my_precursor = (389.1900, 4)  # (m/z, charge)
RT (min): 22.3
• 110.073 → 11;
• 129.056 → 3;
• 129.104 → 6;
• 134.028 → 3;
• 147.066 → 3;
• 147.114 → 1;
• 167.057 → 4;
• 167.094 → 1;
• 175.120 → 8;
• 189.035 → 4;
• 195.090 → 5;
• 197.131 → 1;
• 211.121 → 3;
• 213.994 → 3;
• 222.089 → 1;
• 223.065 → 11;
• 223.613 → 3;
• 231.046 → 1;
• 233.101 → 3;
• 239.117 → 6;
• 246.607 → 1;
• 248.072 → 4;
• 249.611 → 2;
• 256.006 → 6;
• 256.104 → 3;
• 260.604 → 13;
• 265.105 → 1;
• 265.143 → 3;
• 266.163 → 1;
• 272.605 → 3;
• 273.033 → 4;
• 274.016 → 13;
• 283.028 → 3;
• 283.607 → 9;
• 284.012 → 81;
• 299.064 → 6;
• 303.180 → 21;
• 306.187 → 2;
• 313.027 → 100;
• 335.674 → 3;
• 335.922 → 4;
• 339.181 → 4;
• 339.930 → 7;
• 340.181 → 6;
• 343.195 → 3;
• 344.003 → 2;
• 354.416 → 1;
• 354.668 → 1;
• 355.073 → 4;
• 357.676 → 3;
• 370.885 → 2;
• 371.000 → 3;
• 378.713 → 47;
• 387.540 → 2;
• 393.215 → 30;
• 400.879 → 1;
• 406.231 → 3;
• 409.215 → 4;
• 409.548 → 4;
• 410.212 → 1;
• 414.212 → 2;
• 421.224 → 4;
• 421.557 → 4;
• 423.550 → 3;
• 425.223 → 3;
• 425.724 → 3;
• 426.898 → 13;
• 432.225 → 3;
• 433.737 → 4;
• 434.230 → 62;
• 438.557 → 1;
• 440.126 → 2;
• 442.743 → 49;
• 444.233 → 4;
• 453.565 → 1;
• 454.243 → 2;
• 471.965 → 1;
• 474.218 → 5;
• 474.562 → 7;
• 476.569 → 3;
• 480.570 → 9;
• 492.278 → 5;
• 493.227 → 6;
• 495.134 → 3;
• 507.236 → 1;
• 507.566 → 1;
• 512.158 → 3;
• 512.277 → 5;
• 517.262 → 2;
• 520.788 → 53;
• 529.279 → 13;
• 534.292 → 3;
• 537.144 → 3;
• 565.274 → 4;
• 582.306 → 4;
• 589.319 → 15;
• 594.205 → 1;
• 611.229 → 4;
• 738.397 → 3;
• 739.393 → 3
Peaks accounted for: 434.230 = y7-NH3²⁺, 520.788 = y9²⁺, 442.743 = y7²⁺, 378.713 = y6²⁺, 393.215 = y10³⁺, 303.180 = y2, 589.319 = y10²⁺, 426.898 = y11³⁺, 529.279 = y4, 110.073 = imm. H, 175.120 = y1, 239.117 = internal-TH, 195.090 = internal-HG, 492.278 = y8²⁺, 512.277 = y9-NH3²⁺, 433.737 = y7-H2O²⁺, 248.072 = a2, 739.393 = y6-NH3, 265.143 = y4²⁺, 211.121 = internal-TH-CO, 432.225 = y3, 343.195 = y5²⁺, 414.212 = y3-H2O, 454.243 = internal-ARPE, 167.094 = internal-HG-CO
Proposed sequence: N(deam)C(cam)THGVQARPEQR
Probability: 0.98
Elemental formula: C61H100N24O22S; Calculated monoisotopic mass: 1552.7165 Da; Precursor error: +9.3 ppm; Backbone bonds with an ion: 11 of 12; Protein match: Regulator of G-protein signaling 3 (RGS3, P49796); Location: 409-421; Measured neutral mass: 1552.731 Da

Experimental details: Sampled organism(s): Homo sapiens. The proteins underwent trypsin digestion. MS2 fragmentation method: HCD.